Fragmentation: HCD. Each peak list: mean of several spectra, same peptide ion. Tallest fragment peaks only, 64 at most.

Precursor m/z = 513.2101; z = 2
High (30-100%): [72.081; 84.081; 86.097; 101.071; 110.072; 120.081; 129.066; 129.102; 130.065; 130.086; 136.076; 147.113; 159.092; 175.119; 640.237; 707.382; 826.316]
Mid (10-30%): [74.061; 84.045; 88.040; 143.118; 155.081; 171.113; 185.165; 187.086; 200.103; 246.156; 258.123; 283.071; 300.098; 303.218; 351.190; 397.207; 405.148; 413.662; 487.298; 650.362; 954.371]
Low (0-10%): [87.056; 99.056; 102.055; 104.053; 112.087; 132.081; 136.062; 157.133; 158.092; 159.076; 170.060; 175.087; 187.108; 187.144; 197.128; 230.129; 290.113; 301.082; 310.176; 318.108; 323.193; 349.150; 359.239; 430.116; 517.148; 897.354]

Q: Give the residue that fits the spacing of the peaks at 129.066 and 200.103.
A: A gap of 71.037 fits alanine (A), residue mass 71.037.

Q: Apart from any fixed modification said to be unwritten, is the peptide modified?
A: Yes. Modification(s): phosphorylation on Y5.

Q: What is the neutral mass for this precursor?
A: In daltons, 1024.406, from (m/z − 1.00728) × 2.

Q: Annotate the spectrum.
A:
- 147.113: y1
- 310.176: y2
- 397.207: y3
- 640.237: y4
- 826.316: y5
- 413.662: y5^2+
- 897.354: y6
- 954.371: y7
- 129.066: b2
- 200.103: b3
- 129.102: y1-H2O
- 130.086: y1-NH3
- 405.148: y5-NH3^2+
- 101.071: a2
- 517.148: int(WY[+79.9663]S)
- 84.081: immonium K-NH3
- 136.076: immonium Y
- 159.092: immonium W

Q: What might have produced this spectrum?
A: AGAWY[+79.9663]SYK
Chance of being right: 0.99

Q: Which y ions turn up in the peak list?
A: y1, y2, y3, y4, y5, y6 and y7.

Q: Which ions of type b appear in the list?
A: b2 and b3.